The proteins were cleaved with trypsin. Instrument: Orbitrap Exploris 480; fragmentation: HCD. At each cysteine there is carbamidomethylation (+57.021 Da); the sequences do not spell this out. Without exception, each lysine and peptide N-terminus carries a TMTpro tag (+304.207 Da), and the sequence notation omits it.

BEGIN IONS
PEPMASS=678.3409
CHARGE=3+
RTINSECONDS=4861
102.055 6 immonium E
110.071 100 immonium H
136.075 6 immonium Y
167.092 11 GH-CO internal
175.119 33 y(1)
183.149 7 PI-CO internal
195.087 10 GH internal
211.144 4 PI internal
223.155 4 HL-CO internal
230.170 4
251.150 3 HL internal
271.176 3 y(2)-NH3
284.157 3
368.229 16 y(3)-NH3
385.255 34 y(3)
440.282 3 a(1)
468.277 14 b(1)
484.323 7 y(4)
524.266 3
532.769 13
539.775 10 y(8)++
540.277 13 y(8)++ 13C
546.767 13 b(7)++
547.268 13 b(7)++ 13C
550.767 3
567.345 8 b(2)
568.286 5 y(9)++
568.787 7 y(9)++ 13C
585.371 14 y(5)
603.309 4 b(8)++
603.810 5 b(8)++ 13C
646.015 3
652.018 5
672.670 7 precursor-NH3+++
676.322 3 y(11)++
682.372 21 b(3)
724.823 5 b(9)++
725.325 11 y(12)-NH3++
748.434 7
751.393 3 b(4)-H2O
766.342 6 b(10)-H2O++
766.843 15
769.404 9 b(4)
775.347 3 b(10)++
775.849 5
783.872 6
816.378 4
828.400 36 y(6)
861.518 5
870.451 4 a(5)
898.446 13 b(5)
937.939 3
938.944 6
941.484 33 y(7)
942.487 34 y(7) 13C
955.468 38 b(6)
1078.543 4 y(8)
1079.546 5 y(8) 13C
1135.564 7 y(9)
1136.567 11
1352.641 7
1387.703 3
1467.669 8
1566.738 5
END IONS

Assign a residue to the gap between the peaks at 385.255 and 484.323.
The gap amounts to 99.068; the matching residue is valine (V) at residue mass 99.068.

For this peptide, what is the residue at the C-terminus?
Arginine (R).

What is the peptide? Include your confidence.
YVDSEGHLY(+79.97)TVPIR
Probability correct: 99%
Could also be: none found

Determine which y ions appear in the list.
y1, y3, y4, y5, y6, y7, y8, y9 and y11.

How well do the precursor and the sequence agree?
Referenced to the computed m/z of 678.3403, the error is +0.8 ppm.

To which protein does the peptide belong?
Caveolin-1 (CAV1, Q03135), residues 6 to 19.